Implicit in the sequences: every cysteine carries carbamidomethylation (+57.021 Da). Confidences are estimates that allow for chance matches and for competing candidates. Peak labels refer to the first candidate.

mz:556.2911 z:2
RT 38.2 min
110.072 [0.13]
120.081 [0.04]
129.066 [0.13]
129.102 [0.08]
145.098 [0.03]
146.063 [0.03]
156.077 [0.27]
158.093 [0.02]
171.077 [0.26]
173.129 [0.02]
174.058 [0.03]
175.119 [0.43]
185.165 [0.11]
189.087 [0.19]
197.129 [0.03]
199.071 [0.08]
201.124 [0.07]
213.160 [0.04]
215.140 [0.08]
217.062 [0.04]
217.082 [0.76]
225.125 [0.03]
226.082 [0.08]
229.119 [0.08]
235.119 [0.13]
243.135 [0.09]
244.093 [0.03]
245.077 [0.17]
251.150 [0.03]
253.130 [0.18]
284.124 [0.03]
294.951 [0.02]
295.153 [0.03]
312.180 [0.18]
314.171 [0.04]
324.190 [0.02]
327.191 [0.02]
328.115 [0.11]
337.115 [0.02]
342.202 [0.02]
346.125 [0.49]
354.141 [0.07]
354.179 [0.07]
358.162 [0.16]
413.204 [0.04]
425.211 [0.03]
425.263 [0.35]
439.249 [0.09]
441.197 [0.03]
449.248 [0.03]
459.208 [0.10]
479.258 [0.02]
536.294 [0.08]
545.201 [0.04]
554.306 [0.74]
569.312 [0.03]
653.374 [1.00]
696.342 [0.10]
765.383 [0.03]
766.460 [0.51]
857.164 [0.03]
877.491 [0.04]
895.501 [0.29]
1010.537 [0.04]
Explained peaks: immonium H (110.072), y1-NH3 (158.093), y1 (175.119), internal LV-CO (185.165), a2 (189.087), b2-H2O (199.071), internal VE-CO (201.124), internal LV (213.160), internal EL-CO (215.140), b2 (217.082), internal EL-H2O (225.125), internal VE (229.119), internal EL (243.135), internal DE (245.077), internal LH (251.150), y2-NH3 (295.153), y2 (312.180), internal ELV-H2O (324.190), y5(2+) (327.191), b3-H2O (328.115), internal ELV (342.202), b3 (346.125), internal DEL (358.162), y3 (425.263), y7-H2O(2+) (439.249), b4-H2O (441.197), b4 (459.208), y4-H2O (536.294), y4 (554.306), y5 (653.374), y6 (766.460), y7-H2O (877.491), y7 (895.501), y8 (1010.537)
Top candidate: TDELVELHR
Assignment confidence: 99%
Monoisotopic mass: 1110.5669 Da; Error: +0.6 ppm; Matched intensity: 77%; From protein: Protein ENL (MLLT1, Q03111); Precursor neutral mass: 1110.568 Da; Order not fixed by the main ion series: none

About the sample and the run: The sample derives from Homo sapiens. Method used for fragmentation: HCD.